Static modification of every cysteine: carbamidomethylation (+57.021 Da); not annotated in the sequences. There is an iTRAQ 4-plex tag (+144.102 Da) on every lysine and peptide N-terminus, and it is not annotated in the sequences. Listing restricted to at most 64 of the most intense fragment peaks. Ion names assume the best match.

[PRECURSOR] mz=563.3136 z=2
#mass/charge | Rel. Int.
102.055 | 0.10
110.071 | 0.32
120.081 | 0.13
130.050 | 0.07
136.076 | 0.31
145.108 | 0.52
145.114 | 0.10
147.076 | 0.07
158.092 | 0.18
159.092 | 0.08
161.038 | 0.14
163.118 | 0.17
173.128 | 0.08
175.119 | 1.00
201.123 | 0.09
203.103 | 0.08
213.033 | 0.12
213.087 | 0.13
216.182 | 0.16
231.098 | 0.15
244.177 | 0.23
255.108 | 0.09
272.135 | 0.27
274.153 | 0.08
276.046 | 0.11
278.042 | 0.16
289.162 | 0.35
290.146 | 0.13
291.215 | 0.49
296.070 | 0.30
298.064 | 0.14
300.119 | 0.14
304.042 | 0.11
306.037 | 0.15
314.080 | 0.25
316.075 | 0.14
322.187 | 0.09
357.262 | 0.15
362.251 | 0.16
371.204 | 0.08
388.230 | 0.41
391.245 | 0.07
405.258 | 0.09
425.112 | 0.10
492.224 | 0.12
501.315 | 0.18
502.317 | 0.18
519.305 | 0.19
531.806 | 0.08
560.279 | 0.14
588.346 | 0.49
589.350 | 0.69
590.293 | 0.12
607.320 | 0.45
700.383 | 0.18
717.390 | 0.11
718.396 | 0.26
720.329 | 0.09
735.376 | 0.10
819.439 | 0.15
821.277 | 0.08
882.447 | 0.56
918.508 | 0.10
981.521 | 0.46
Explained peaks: 175.119: y1 +R, 607.320: y5, 735.376: y6 +Q, 882.447: y7 +F, 244.177: b1 +V, 391.245: b2 +F, 519.305: b3 +Q, 158.092: y1-NH3, 590.293: y5-NH3, 216.182: a1, 120.081: imm. F, 136.076: imm. Y, 145.108: cleaved tag
Top hit: VFQPATYR
Reliability: strong, 95%
Mods: only the fixed ones | Chemical formula: C50[13C]3H80N13[15N]O13 | Error: +2.3 ppm | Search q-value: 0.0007 | Observed mass: 1124.613 Da

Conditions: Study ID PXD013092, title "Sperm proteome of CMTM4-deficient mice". The specimen is from Mus musculus. Conditions of this sample: material: sperm; itraq mix: Cmtm4 knockout and wild type. The digestion used trypsin. These spectra were measured on Q Exactive.